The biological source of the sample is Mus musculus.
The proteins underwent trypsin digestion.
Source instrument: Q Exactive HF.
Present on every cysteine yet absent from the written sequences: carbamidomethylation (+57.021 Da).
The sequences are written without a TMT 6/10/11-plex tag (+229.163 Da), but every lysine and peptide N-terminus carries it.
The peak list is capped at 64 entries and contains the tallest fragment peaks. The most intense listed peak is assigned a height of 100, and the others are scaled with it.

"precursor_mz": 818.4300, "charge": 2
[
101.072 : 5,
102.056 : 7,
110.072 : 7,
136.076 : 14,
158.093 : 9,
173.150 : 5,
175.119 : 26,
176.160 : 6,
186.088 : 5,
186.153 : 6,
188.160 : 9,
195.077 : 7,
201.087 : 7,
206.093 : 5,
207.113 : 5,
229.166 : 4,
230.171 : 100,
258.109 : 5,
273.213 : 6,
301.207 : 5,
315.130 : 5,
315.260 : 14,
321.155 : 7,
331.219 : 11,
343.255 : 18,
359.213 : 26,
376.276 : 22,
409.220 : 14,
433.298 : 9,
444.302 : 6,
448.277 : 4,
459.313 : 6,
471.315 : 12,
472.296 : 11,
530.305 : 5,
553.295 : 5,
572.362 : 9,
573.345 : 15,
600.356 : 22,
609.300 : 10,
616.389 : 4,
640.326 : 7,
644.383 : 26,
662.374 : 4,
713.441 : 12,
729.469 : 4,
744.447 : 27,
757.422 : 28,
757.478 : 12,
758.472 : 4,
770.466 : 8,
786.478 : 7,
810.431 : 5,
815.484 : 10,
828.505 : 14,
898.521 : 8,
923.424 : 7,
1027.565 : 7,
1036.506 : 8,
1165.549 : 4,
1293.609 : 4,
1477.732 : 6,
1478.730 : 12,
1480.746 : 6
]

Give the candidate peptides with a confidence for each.
1. LQELGQEAEAYR | probable

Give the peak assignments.
175.119 [y1]; 409.220 [y3]; 609.300 [y5]; 923.424 [y8]; 1036.506 [y9]; 1165.549 [y10]; 1293.609 [y11]; 343.255 [b1]; 471.315 [b2]; 600.356 [b3]; 713.441 [b4]; 770.466 [b5]; 898.521 [b6]; 1027.565 [b7]; 158.093 [y1-NH3]; 321.155 [y2-NH3]; 315.260 [a1]; 572.362 [a3]; 315.130 [int(GQE)]; 101.072 [Q immonium]; 102.056 [E immonium]; 136.076 [Y immonium]; 230.171 [cleaved tag]

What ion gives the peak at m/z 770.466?
The signal at m/z 770.466 is annotated b5: the first 5 residues (LQELG), charge 1+.

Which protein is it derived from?
Golgin subfamily A member 4 (Golga4, Q91VW5), residues 575 to 586.

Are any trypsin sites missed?
Missed sites: 0.

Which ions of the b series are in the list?
b1, b2, b3, b4, b5, b6 and b7.